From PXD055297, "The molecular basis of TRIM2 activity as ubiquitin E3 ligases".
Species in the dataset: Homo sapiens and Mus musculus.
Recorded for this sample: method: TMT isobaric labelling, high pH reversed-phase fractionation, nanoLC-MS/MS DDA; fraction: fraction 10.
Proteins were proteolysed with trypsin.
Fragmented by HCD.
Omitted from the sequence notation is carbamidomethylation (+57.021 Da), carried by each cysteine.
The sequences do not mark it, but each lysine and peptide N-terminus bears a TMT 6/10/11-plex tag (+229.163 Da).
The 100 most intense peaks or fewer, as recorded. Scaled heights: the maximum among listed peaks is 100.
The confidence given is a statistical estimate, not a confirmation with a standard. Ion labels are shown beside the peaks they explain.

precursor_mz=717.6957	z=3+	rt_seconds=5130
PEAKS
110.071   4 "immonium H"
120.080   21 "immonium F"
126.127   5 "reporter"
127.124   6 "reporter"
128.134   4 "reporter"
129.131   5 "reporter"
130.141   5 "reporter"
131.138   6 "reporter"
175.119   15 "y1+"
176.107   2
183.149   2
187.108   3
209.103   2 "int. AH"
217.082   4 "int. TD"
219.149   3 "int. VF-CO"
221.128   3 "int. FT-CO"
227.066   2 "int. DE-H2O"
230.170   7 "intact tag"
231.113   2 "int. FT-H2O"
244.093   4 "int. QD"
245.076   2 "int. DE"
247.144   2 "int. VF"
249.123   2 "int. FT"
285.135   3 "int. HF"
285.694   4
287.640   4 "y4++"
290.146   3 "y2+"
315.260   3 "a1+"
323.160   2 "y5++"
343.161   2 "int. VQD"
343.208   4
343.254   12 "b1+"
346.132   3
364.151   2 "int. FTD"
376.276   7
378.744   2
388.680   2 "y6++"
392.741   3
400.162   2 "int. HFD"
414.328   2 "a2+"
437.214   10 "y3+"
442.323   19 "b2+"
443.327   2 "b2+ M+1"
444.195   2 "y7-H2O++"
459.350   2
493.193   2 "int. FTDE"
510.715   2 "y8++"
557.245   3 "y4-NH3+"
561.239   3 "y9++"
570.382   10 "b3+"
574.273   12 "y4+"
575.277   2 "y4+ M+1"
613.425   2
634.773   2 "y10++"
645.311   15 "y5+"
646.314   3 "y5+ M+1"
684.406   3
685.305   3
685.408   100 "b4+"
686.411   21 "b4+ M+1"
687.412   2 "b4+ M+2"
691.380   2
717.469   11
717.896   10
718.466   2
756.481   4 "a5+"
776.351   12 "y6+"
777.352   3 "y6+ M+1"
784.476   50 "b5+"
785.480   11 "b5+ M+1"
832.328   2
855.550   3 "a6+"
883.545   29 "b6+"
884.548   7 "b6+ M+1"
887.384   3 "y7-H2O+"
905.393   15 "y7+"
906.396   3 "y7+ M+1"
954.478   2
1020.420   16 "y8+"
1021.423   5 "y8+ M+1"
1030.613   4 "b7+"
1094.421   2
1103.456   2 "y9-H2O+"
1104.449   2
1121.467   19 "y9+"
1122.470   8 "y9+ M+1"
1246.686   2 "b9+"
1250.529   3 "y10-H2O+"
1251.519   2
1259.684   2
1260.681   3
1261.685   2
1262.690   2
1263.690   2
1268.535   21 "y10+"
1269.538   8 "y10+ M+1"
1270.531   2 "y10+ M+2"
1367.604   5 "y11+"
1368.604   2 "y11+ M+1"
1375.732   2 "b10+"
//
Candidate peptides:
1) LVQDVVFTDEMAHFDR: very high, 99%
Formula: C93[13C]4H148N23[15N]O29S | Calculated mass: 2150.0669 Da | Cleavages seen: 15 of 15 | Precursor neutral mass: 2150.065 Da | Stretches of unproven order: none